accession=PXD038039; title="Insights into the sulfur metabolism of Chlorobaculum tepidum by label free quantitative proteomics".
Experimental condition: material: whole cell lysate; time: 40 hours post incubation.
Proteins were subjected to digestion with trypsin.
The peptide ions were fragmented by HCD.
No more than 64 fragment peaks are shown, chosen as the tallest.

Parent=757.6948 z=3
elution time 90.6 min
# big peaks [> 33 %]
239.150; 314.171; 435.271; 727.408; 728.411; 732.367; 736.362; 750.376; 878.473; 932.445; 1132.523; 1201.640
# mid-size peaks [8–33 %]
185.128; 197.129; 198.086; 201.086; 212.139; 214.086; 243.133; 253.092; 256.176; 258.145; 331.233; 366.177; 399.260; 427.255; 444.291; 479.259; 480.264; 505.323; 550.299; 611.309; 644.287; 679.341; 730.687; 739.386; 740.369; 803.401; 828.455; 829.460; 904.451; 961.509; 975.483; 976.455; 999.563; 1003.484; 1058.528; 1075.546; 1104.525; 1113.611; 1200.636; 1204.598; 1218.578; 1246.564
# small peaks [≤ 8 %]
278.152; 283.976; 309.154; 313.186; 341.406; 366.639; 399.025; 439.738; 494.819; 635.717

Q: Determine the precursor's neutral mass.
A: The expression (m/z − 1.00728) × 3 evaluates to 2270.063 Da.

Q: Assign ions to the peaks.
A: 435.271 is y3 +FIR, 550.299 is y4 +D, 679.341 is y5 +E, 750.376 is y6 +A, 878.473 is y7 +K, 439.738 is y7 2+, 256.176 is b2 +VR, 732.367 is b6, 803.401 is b7 +A, 932.445 is b8 +E, 1003.484 is b9 +A, 1132.523 is b10 +E, 1246.564 is b11 +N, 961.509 is y8-CH4SO, 1075.546 is y9-CH4SO, 1204.598 is y10-CH4SO, 239.150 is b2-NH3, 904.451 is a8, 975.483 is a9, 1104.525 is a10, 1218.578 is a11, 736.362 is precursor-CH4SO 3+

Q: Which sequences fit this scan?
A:
#1 VRPSYEAEAENM[Oxidation]KAEDFIR, very high
Probably mixed in: ALQSNGLTPGEVAVR, charge 2, m/z 756.41; its peaks: 185.128 is b2, 313.186 is b3, 444.291 is y4, 727.408 is y7, 828.455 is y8